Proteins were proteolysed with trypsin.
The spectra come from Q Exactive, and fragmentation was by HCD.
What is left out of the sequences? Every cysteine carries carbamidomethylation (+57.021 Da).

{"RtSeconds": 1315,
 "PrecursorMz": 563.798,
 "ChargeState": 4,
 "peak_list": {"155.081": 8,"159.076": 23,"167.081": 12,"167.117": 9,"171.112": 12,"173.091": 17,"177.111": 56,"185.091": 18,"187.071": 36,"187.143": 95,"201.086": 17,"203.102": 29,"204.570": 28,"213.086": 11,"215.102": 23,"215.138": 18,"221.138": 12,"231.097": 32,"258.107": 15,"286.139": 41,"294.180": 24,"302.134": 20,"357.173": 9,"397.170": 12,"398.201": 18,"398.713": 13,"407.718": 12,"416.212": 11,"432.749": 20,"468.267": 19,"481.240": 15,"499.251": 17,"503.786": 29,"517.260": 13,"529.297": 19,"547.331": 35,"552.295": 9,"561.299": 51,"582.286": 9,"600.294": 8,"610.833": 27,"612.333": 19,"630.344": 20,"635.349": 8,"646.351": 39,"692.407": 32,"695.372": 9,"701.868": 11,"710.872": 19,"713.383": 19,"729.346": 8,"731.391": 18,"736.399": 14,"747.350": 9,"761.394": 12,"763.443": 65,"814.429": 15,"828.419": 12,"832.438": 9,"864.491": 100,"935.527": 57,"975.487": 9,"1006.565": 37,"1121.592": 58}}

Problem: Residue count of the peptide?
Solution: Residue count: 21.

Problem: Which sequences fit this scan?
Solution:
#1 TLKGETTTEAVDAATAEK(ac)VFK (secure)

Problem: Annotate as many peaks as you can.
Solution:
- y7, 864.491
- a2, 187.143
- y6, 763.443
- y10, 1121.592
- y8, 935.527
- y10++, 561.299
- y12++, 646.351
- y9, 1006.565
- int GE, 187.071
- y5, 692.407
- int ET, 231.097
- y9++, 503.786
- int TT, 203.102
- y11++, 610.833
- y2, 294.180
- int GE-CO, 159.076
- int VD, 215.102
- b6, 630.344
- int TEA, 302.134
- y7++, 432.749
- y13++, 710.872
- b7-H2O, 713.383
- b6-H2O, 612.333
- y8++, 468.267
- b5, 529.297
- int TT-H2O, 185.091
- b7, 731.391
- b2, 215.138
- int AT, 173.091
- int EA, 201.086
- b8-H2O, 814.429
- int DAA, 258.107
- b9++, 481.240
- int AV, 171.112
- b8-H2O++, 407.718
- y14++, 761.394
- y13-H2O++, 701.868
- int ET-H2O, 213.086
- b8, 832.438
- y10-H2O++, 552.295
- int AT-H2O, 155.081

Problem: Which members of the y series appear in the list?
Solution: y2, y5, y6, y7, y8, y9, y10, y11, y12, y13 and y14.

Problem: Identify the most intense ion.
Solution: At m/z 864.491 the ion is y7, which denotes the last 7 residues (TAEKVFK), charge 1+.

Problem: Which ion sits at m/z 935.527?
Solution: Peak at m/z 935.527, assigned y8: the last 8 residues (ATAEKVFK), charge 1+.

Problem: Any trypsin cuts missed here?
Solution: 1 found, after K3.